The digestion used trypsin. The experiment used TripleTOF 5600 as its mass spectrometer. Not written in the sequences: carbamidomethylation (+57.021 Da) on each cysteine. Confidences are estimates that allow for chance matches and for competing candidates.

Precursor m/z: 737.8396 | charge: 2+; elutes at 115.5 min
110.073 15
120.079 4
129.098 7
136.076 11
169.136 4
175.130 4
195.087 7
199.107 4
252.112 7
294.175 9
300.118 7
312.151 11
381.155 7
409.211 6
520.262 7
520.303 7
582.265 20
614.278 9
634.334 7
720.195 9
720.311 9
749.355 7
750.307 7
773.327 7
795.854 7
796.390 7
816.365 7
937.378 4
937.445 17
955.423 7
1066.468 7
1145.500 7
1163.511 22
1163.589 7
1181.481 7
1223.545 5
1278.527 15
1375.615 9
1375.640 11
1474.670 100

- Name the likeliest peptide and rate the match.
  VPDPESTDNPEFK
Probability correct: 0.99

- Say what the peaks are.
  749.355 = y6 | 1066.468 = y9 | 1163.511 = y10 | 582.265 = y10++ | 1278.527 = y11 | 1375.615 = y12 | 312.151 = b3 | 409.211 = b4 | 1181.481 = b11 | 1145.500 = y10-H2O | 937.378 = b9-H2O | 169.136 = a2 | 1474.670 = precursor | 120.079 = imm. F

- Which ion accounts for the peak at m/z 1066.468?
  m/z 1066.468 is y9: the last 9 residues (ESTDNPEFK), charge 1+.